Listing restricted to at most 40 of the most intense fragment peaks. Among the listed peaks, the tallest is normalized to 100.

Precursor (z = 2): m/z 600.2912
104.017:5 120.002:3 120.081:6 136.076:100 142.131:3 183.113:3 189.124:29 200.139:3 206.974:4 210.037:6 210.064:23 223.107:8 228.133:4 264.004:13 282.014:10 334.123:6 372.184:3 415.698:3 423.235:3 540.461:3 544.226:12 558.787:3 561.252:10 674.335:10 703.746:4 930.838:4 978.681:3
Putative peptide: QVWM[Oxidation]LSSYLG
Probability: 90%
Lower-ranked matches: none
Formula: C55H82N12O16S
Mass error: -1.2 ppm
Backbone bonds with an ion: 4 of 9
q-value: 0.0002
Protein: Metalloregulation DNA-binding stress protein (mrgA, P37960)
Taxon: Bacillus subtilis
Peaks accounted for:
104.017 5 ?
120.002 3 ?
120.081 6 ?
136.076 100 immonium Y
142.131 3 ?
183.113 3 ?
189.124 29 y2+
200.139 3 a2+
206.974 4 ?
210.037 6 ?
210.064 23 ?
223.107 8 ?
228.133 4 b2+
264.004 13 ?
282.014 10 ?
334.123 6 WM[Oxidation] internal
372.184 3 ?
415.698 3 ?
423.235 3 ?
540.461 3 ?
544.226 12 b4-NH3+
558.787 3 ?
561.252 10 b4+
674.335 10 b5+
703.746 4 ?
930.838 4 ?
978.681 3 ?

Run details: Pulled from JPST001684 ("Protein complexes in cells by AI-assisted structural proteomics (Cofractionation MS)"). This one is from Bacillus subtilis subsp. subtilis str. 168. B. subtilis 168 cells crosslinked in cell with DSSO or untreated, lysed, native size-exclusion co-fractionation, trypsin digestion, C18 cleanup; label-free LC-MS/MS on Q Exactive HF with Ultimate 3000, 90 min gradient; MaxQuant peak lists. Experimental condition: strain: 168. Protease for the digest: trypsin.